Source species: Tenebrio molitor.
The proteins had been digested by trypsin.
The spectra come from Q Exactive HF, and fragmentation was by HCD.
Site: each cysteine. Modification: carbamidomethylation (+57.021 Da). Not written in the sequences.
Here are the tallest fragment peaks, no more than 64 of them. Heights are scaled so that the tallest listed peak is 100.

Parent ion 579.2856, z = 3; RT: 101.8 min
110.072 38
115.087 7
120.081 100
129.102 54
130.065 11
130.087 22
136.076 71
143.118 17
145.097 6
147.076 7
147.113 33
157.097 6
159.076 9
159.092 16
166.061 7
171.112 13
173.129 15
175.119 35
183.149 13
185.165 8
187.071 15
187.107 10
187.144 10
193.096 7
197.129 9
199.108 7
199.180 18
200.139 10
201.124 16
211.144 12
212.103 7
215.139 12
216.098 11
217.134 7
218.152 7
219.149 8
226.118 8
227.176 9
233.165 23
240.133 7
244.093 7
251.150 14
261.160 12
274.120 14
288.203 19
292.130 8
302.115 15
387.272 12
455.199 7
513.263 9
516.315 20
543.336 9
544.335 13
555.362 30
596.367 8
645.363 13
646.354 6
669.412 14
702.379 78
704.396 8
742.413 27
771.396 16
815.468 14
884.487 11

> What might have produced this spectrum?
{"LFEDGEETLGEEVLR": "99%"}

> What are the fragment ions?
m/z 120.081: imm F
m/z 175.119: y1
m/z 233.165: a2
m/z 261.160: b2
m/z 288.203: y2
m/z 387.272: y3
m/z 516.315: y4
m/z 645.363: y5
m/z 702.379: y6
m/z 815.468: y7

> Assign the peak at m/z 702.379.
Peak m/z 702.379 -> y6: the last 6 residues (GEEVLR), charge 1+.